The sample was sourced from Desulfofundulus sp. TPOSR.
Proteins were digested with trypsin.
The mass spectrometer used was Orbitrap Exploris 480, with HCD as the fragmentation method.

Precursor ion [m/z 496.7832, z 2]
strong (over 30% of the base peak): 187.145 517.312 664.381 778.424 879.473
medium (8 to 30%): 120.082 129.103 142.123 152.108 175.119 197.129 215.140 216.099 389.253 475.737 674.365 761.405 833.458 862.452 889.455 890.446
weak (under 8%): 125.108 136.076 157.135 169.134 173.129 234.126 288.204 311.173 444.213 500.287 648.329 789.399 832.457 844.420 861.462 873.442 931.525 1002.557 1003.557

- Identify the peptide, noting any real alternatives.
  LTNFQTIR
Confidence: 0.99
Not ruled out: none

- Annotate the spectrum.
  immonium F (120.082) | y1 (175.119) | a2 (187.145) | b2-18 (197.129) | b2 (215.140) | internal TN (216.099) | y2 (288.204) | b3-18 (311.173) | y3 (389.253) | y4-17 (500.287) | y4 (517.312) | y5 (664.381) | y6 (778.424) | y7-18 (861.462) | y7-17 (862.452) | y7 (879.473)

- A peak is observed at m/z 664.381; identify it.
  That peak, m/z 664.381, is y5: the last 5 residues (FQTIR), charge 1+.

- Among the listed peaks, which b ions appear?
  b2.

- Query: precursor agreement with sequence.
  The error is +6.8 ppm, given a calculated m/z of 496.7798.

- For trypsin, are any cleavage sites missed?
  No missed cleavages.